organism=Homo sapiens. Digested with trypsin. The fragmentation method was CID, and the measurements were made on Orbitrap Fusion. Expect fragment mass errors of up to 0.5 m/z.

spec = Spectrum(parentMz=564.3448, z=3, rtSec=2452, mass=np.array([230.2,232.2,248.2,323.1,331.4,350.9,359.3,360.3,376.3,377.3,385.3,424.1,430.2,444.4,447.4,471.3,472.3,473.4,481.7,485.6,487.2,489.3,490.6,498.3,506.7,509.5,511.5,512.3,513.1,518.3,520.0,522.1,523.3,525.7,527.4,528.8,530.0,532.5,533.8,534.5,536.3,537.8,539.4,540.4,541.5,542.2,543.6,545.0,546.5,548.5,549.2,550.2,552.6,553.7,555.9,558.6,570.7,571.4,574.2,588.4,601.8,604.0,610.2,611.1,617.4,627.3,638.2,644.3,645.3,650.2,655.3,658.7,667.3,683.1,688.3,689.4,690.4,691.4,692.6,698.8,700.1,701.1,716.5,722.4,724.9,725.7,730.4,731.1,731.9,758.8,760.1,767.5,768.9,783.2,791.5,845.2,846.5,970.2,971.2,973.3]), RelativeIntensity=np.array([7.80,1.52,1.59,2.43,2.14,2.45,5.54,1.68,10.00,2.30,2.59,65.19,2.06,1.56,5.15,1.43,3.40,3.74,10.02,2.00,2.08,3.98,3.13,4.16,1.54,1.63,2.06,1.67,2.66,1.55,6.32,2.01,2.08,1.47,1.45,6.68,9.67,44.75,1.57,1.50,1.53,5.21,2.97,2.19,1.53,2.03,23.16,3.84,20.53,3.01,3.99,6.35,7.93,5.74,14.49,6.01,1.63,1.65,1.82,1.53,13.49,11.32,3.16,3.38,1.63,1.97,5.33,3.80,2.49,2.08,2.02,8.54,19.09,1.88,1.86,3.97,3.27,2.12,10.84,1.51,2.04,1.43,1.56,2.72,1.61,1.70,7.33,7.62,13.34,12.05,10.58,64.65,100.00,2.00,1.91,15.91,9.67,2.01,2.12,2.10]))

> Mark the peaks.
376.3 = y1, 377.3 = y1 M+1, 424.1 = y3(2+), 481.7 = y4(2+), 489.3 = y2, 658.7 = b7(2+) or y7-17(2+), 667.3 = y7(2+), 730.4 = b4, 845.2 = b5, 846.5 = y3

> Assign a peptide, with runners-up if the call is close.
[TMT6plex]-EIEEDK[TMT6plex]LK[TMT6plex] (prob. 98%)

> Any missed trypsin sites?
Yes, 1; the enzyme did not cut after K6.

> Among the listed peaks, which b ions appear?
b4 and b5.

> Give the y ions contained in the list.
y1, y2, y3, y4 and y7.